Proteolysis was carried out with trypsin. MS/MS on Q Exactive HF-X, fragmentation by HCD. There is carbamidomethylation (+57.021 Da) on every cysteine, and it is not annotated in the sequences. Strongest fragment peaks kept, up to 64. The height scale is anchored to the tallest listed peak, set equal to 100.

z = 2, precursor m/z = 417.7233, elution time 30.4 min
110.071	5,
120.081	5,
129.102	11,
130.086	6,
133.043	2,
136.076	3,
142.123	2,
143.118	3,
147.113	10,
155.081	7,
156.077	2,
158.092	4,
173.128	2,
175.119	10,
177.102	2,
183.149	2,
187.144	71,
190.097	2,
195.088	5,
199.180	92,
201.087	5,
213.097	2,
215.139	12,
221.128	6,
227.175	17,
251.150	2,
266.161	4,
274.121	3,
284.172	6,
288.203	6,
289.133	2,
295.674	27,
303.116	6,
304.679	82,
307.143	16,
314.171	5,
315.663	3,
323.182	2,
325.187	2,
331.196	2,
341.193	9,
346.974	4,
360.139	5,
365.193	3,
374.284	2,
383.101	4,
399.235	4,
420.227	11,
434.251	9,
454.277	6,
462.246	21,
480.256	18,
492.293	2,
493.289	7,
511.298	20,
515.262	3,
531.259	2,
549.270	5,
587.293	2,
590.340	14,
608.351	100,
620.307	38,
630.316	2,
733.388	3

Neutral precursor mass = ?
833.432 Da, calculated as (m/z − 1.00728) × 2.

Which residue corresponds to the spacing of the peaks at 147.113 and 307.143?
Observed difference: 160.030. Matching residue: cysteine (C) with carbamidomethylation. Residue mass: 160.031.

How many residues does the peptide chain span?
A total of 7 residues.

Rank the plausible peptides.
  TLAELCK 99%

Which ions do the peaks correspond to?
y1-H2O+ 129.102, y1-NH3+ 130.086, imm. C(cam) 133.043, y1+ 147.113, a2+ 187.144, b2+ 215.139, y2-H2O+ 289.133, y2+ 307.143, internal LAE 314.171, y3+ 420.227, y4-H2O+ 531.259, y4+ 549.270, y5+ 620.307, y6+ 733.388